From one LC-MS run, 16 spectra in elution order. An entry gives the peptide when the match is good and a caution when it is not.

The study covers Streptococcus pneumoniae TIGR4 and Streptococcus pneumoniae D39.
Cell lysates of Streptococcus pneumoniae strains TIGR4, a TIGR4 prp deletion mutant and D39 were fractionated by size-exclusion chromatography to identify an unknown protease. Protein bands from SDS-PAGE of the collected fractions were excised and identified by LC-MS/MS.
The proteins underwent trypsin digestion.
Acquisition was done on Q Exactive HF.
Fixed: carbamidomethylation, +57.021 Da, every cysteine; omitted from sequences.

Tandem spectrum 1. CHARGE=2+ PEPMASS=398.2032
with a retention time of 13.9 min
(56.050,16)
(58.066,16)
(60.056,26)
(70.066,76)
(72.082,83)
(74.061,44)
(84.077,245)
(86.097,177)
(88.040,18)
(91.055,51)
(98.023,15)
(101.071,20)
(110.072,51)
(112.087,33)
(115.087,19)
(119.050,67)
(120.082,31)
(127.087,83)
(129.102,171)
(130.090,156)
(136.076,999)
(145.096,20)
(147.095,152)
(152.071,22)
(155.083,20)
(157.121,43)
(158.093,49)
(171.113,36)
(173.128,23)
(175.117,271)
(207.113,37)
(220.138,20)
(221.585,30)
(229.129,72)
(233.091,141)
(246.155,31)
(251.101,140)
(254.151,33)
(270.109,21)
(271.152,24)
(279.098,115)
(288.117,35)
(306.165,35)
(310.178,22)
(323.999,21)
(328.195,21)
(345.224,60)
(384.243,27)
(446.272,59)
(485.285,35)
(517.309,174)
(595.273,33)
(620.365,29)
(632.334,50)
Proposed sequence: YDATVAR 99%
PTMs: none
Elemental formula: C34H54N10O12
Matched intensity: 54%
Taxon: Streptococcus pneumoniae
Matched peaks: 136.076 imm(Y), 175.117 y1+, 517.309 y5+, 251.101 a2+, 279.098 b2+, 72.082 imm(V), 229.129 y2-NH3+, 345.224 y3+, 446.272 y4+, 632.334 y6+, 158.093 y1-NH3+, 74.061 imm(T), 171.113 VA internal, 288.117 DAT internal, 112.087 imm(R-NH3), 246.155 y2+, 270.109 DAT-H2O internal, 328.195 y3-NH3+, 88.040 imm(D)

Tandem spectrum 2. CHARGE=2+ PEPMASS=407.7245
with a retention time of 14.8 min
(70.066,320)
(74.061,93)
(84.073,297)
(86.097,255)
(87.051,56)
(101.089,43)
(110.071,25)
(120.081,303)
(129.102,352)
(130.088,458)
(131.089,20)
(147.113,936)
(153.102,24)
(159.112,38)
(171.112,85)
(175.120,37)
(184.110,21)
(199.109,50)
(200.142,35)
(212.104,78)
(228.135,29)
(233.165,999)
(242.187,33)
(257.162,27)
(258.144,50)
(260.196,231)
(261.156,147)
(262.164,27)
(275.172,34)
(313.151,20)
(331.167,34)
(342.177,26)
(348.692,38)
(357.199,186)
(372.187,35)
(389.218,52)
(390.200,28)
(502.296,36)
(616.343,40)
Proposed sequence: TPNLNQK 99%
PTMs: none
Elemental formula: C34H59N11O12
Matched intensity: 58%
Matched peaks: 147.113 y1+, 130.088 y1-NH3+, 129.102 y1-H2O+, 70.066 imm(P), 86.097 imm(L/I), 357.199 y6++, 74.061 a1+, 171.112 a2+, 212.104 PN internal, 389.218 y3+, 258.144 y2-NH3+, 199.109 b2+, 616.343 y5+, 348.692 y6-NH3++, 502.296 y4+, 372.187 y3-NH3+, 200.142 NL-CO internal, 275.172 y2+, 228.135 NL internal, 257.162 y2-H2O+, 342.177 NLN internal, 184.110 PN-CO internal, 313.151 b3+

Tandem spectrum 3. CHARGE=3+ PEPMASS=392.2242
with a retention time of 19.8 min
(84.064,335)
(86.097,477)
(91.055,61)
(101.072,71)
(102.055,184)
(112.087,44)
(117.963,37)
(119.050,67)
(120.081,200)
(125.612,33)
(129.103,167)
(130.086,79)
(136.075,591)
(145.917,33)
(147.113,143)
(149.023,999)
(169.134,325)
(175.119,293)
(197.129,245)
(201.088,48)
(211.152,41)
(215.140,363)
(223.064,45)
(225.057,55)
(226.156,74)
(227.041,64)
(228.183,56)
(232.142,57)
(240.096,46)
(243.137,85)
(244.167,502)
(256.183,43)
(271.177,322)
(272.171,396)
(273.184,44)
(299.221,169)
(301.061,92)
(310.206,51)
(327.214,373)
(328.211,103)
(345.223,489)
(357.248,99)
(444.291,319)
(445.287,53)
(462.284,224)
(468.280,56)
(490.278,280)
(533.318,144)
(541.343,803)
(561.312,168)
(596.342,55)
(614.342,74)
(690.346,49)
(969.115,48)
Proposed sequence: RVAYAEQLPK 99%
PTMs: none
Elemental formula: C53H87N15O15
Matched intensity: 42%
Taxon: Streptococcus pneumoniae
Matched peaks: 136.075 imm(Y), 244.167 y2+, 86.097 imm(L/I), 327.214 b3+, 490.278 b4+, 462.284 a4+, 120.081 b2-NH3++, 102.055 imm(E), 299.221 a3+, 561.312 b5+, 129.103 y1-H2O+, 533.318 a5+, 147.113 y1+, 357.248 y3+, 130.086 y1-NH3+, 614.342 y5+, 226.156 y2-H2O+, 101.072 imm(Q), 228.183 a2+, 468.280 y4-NH3+, 596.342 y5-H2O+, 690.346 b6+, 112.087 imm(R-NH3)

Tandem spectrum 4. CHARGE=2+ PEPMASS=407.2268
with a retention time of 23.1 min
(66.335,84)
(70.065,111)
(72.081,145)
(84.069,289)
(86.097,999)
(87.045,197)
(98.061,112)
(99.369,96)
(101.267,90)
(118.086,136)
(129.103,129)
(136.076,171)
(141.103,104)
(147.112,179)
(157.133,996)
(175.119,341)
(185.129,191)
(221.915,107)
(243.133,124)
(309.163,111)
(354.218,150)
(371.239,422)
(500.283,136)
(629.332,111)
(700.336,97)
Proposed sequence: ALEEPVR 98%
PTMs: none
Elemental formula: C35H60N10O12
Matched intensity: 66%
Taxon: Streptococcus pneumoniae
Matched peaks: 86.097 imm(L/I), 157.133 a2+, 371.239 y3+, 175.119 y1+, 185.129 b2+, 354.218 y3-NH3+, 72.081 imm(V), 500.283 y4+, 243.133 LE internal, 629.332 y5+, 70.065 imm(P)

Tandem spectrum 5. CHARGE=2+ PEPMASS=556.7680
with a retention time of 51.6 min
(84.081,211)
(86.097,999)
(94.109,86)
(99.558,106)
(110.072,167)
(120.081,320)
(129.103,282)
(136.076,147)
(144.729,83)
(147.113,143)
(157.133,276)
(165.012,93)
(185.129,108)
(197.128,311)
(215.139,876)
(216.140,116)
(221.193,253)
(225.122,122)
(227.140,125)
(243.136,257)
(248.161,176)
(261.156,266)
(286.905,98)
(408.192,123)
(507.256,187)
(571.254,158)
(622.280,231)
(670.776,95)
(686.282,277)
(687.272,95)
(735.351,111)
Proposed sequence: ELAIDYM(+15.99)NK 99%
PTMs: oxidation on M7
Elemental formula: C48H77N11O17S
Matched intensity: 68%
Taxon: Streptococcus pneumoniae
Matched peaks: 86.097 imm(L/I), 215.139 a2+, 129.103 y1-H2O+, 686.282 y5+, 157.133 LA-CO internal, 261.156 y2+, 243.136 b2+, 622.280 y5-CH4SO+, 84.081 imm(K-NH3), 507.256 y4-CH4SO+, 571.254 y4+, 136.076 imm(Y), 147.113 y1+, 408.192 y3+, 225.122 b2-H2O+, 185.129 LA internal

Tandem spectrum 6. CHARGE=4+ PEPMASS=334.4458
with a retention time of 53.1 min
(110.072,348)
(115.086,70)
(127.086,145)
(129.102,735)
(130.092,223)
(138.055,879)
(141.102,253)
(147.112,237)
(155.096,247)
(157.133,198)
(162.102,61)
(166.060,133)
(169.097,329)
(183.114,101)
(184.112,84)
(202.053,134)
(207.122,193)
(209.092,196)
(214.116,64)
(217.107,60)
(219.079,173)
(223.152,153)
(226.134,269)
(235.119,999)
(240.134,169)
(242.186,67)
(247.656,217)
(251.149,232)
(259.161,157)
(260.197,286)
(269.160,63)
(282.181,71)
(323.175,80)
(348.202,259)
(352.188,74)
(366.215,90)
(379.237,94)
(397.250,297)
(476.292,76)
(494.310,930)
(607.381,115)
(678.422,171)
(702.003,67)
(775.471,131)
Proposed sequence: AM(+15.99)VNKPALPHLK 99%
PTMs: oxidation on M2
Elemental formula: C60H103N17O15S
Matched intensity: 43%
Taxon: Streptococcus pneumoniae
Matched peaks: 494.310 y4+, 129.102 y1-H2O+, 110.072 imm(H), 397.250 y3+, 260.197 y2+, 348.202 LPH internal, 147.112 y1+, 247.656 y4++, 219.079 b2+, 678.422 y6+, 259.161 y7+++, 775.471 y7+, 607.381 y5+, 476.292 y4-H2O+, 282.181 PAL internal, 242.186 y2-H2O+

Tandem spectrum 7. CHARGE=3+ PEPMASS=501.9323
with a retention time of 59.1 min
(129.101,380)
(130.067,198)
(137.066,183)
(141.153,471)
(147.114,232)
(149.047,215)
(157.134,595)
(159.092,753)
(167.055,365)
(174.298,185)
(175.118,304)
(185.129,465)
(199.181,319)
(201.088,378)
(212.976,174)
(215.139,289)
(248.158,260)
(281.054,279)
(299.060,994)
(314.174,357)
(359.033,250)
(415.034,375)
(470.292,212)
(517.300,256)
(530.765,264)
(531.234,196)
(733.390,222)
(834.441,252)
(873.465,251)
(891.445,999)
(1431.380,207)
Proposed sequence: IAELWGTTDDKVR 99%
PTMs: none
Elemental formula: C66H106N18O22
Matched intensity: 45%
Taxon: Streptococcus pneumoniae
Matched peaks: 891.445 y8+, 159.092 imm(W), 157.134 a2+, 185.129 b2+, 201.088 AE internal, 314.174 b3+, 175.118 y1+, 530.765 y9-NH3++, 517.300 y4+, 834.441 y7+, 733.390 y6+

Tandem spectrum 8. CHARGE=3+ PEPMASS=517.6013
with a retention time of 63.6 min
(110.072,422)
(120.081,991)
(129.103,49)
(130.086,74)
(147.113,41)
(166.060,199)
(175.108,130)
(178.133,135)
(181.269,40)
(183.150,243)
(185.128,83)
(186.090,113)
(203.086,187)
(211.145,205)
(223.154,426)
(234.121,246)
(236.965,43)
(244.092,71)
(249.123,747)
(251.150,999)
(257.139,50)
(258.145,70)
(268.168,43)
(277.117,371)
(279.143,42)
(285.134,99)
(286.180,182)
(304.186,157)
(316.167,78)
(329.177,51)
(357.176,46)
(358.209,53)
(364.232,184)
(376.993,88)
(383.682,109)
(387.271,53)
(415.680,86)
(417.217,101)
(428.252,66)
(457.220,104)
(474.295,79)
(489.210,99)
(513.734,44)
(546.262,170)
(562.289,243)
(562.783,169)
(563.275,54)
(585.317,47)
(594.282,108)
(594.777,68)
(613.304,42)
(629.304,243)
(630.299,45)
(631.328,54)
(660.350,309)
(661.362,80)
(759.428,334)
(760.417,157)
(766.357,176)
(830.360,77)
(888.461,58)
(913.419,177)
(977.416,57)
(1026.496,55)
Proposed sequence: LHIPIFHM(+15.99)EAGNR 99%
PTMs: oxidation on M8
Elemental formula: C69H107N21O18S
Matched intensity: 41%
Taxon: Streptococcus pneumoniae
Matched peaks: 251.150 b2+, 120.081 imm(F), 223.154 a2+, 110.072 imm(H), 364.232 b3+, 913.419 y8-CH4SO+, 766.357 y7-CH4SO+, 546.262 y5+, 383.682 y7-CH4SO++, 594.282 y10++, 417.217 y4+, 489.210 y8++, 415.680 y7++, 830.360 y7+, 977.416 y8+, 358.209 PIF internal

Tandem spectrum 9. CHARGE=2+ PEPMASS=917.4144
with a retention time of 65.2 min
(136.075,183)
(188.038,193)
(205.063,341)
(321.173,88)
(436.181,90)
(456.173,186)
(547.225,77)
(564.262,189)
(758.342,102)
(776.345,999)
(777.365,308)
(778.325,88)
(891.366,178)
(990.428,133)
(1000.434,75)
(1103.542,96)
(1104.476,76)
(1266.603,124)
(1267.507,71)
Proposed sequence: GM(+15.99)ISYYLVDPDQDSSK 99%
PTMs: oxidation on M2
Elemental formula: C79H120N18O30S
Matched intensity: 75%
Taxon: Streptococcus pneumoniae
Matched peaks: 776.345 y7+, 205.063 b2+, 564.262 y5+, 456.173 DPDQ internal, 136.075 imm(Y), 891.366 y8+, 990.428 y9+, 1266.603 y11+, 758.342 y7-H2O+, 1103.542 y10+, 321.173 y3+, 547.225 y5-NH3+

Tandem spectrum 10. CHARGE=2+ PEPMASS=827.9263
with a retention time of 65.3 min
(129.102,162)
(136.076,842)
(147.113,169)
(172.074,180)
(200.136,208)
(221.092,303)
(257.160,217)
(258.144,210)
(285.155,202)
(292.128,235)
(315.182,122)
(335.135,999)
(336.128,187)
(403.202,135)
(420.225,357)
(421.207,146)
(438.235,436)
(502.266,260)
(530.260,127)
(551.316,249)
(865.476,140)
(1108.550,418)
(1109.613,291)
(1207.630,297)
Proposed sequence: YGNLVNENSLLYQK 99%
PTMs: none
Elemental formula: C74H115N19O24
Matched intensity: 74%
Taxon: Streptococcus pneumoniae
Matched peaks: 335.135 b3+, 136.076 imm(Y), 438.235 y3+, 420.225 y3-H2O+, 221.092 b2+, 1207.630 y10+, 551.316 y4+, 292.128 YQ internal, 257.160 y2-H2O+, 258.144 y2-NH3+, 285.155 GNL internal, 147.113 y1+, 129.102 y1-H2O+, 421.207 y3-NH3+, 865.476 y7+, 530.260 b5-NH3+

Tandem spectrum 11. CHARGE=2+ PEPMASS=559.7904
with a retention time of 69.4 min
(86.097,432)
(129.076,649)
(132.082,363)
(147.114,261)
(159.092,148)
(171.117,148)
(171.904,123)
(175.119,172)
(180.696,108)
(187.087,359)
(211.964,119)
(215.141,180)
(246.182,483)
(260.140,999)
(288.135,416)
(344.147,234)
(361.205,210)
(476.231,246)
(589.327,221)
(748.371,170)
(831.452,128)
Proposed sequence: TWEIIDDVK 65%; or TWEILDDVK 35%
Matched peaks (best match): 260.140 a2+, 246.182 y2+, 86.097 imm(L/I), 288.135 b2+, 147.114 y1+, 476.231 y4+, 344.147 IDD internal, 589.327 y5+, 361.205 y3+, 159.092 imm(W), 831.452 y7+

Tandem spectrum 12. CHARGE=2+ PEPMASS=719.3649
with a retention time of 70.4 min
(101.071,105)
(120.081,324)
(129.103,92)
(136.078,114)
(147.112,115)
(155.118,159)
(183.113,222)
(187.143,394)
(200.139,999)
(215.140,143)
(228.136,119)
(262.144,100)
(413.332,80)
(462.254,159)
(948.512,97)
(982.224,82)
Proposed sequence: NIFDSTGIQSLDK 90%
PTMs: none
Elemental formula: C62H100N16O23
Matched intensity: 64%
Taxon: Streptococcus pneumoniae
Matched peaks: 200.139 a2+, 120.081 imm(F), 462.254 y4+, 228.136 b2+, 147.112 y1+, 101.071 imm(Q), 262.144 y2+, 948.512 y9+, 129.103 y1-H2O+

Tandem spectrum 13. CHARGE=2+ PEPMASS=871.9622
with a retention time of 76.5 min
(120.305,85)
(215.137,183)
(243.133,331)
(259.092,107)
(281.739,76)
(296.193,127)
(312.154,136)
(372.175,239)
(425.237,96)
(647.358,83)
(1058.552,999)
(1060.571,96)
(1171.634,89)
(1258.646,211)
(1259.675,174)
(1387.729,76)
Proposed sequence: LEEISLPNSLETIER 90%
PTMs: none
Elemental formula: C75H127N19O28
Matched intensity: 69%
Taxon: Streptococcus pneumoniae
Matched peaks: 1058.552 y9+, 243.133 b2+, 372.175 b3+, 1258.646 y11+, 215.137 a2+, 259.092 EE internal, 1171.634 y10+

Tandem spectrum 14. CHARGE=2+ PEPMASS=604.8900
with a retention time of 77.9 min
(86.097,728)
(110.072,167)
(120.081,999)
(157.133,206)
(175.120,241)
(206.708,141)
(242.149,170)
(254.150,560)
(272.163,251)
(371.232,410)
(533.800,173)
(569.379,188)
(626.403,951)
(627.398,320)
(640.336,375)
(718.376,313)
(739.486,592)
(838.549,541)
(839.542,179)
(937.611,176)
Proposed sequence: ASIVVLGPILAR 99%
PTMs: none
Elemental formula: C56H101N15O14
Matched intensity: 60%
Taxon: Streptococcus pneumoniae
Matched peaks: 626.403 y6+, 86.097 imm(L/I), 739.486 y7+, 254.150 b3-H2O+, 838.549 y8+, 371.232 b4+, 272.163 b3+, 175.120 y1+, 569.379 y5+, 937.611 y9+

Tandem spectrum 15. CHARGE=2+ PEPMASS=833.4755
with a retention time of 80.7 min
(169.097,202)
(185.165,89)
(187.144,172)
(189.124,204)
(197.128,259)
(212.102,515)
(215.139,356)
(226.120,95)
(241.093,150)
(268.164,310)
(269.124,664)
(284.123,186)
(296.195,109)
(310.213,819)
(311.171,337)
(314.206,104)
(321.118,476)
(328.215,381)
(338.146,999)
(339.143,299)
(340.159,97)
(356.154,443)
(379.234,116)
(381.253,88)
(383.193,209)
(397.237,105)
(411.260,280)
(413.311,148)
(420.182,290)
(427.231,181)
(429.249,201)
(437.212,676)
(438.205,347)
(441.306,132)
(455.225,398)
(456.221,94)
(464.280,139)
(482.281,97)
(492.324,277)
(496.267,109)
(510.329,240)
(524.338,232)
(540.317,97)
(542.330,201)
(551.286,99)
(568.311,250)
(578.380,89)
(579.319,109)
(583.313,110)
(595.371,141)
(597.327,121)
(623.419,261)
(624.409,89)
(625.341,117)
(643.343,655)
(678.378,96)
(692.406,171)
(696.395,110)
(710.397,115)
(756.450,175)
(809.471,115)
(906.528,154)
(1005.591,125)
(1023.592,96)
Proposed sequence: LTLLTVDPAVPNGSVIG 90%
PTMs: none
Elemental formula: C75H128N18O24
Matched intensity: 44%
Taxon: Streptococcus pneumoniae
Matched peaks: 310.213 b3-H2O+, 269.124 PNG internal, 643.343 y7+, 356.154 PNGS internal, 455.225 PNGSV internal, 215.139 b2+, 311.171 VPN internal, 268.164 PAV internal, 623.419 b6-H2O+, 197.128 b2-H2O+, 568.311 PNGSVI internal, 524.338 b5-H2O+, 383.193 VDPA internal, 189.124 y2+, 284.123 DPA internal, 756.450 b7+, 187.144 a2+, 906.528 b9-H2O+, 413.311 a4+, 441.306 b4+, 1005.591 b10-H2O+, 296.195 LTV-H2O internal, 314.206 LTV internal

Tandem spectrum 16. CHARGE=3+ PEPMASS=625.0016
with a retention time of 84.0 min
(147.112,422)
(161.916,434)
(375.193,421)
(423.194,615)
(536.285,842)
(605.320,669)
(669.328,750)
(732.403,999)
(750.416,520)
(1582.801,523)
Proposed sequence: LDHGILTVNQIDM(+15.99)FLK 90%
PTMs: oxidation on M13
Elemental formula: C84H137N21O25S
Matched intensity: 67%
Taxon: Streptococcus pneumoniae
Matched peaks: 732.403 b7-H2O+, 536.285 b5+, 669.328 y5+, 423.194 b4+, 750.416 b7+, 147.112 y1+